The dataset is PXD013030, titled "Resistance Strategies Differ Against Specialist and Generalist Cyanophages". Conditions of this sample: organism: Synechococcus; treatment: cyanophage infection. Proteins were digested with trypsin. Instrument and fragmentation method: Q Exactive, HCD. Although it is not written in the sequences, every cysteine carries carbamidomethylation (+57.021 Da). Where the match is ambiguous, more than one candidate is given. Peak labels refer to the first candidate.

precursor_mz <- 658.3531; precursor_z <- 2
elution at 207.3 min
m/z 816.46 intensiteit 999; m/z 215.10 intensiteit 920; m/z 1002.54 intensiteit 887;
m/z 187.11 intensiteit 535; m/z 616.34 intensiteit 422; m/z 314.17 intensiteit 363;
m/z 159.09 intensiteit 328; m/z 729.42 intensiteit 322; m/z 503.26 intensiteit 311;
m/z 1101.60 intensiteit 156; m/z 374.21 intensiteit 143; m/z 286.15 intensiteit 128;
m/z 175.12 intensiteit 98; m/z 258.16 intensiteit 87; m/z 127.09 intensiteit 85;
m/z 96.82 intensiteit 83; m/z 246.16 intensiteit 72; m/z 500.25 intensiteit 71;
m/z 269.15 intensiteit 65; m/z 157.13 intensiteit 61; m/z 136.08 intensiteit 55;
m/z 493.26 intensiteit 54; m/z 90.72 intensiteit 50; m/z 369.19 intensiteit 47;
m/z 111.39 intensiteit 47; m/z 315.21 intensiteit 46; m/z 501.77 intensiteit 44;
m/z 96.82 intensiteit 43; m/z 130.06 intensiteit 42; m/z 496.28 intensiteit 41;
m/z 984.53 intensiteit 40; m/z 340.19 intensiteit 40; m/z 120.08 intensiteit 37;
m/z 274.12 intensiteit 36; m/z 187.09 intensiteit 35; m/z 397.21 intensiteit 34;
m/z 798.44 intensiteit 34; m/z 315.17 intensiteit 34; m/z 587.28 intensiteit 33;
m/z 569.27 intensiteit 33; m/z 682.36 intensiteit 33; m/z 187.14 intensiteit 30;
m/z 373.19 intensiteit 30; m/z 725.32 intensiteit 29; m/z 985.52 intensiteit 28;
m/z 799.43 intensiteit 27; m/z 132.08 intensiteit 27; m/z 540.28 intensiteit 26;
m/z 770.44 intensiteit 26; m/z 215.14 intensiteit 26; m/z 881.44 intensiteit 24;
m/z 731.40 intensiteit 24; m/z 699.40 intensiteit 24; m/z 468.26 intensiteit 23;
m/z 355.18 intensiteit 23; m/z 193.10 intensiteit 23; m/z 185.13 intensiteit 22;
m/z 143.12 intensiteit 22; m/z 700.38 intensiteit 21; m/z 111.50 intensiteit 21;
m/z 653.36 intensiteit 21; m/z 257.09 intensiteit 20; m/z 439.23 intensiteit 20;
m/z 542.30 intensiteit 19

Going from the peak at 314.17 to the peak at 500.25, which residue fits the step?
Difference 186.08, in line with tryptophan (W) (residue mass 186.08).

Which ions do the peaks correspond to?
159.09 → imm. W
175.12 → y1+
187.11 → a2+
215.10 → b2+
246.16 → y2+
258.16 → internal VW-CO
286.15 → internal VW
314.17 → b3+
355.18 → internal VWS-H2O
373.19 → internal VWS
374.21 → y3+
493.26 → y8-NH3++
500.25 → b4+
501.77 → y8++
503.26 → y4+
542.30 → y9-H2O++
569.27 → b5-H2O+
587.28 → b5+
616.34 → y5+
682.36 → b6-H2O+
729.42 → y6+
798.44 → y7-H2O+
799.43 → y7-NH3+
816.46 → y7+
984.53 → y8-H2O+
985.52 → y8-NH3+
1002.54 → y8+
1101.60 → y9+

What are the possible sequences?
- DVVWSLLEQAR - confident

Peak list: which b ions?
b2, b3, b4 and b5.

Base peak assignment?
mz=816.46; ion=y7+; description=the last 7 residues (SLLEQAR), charge 1+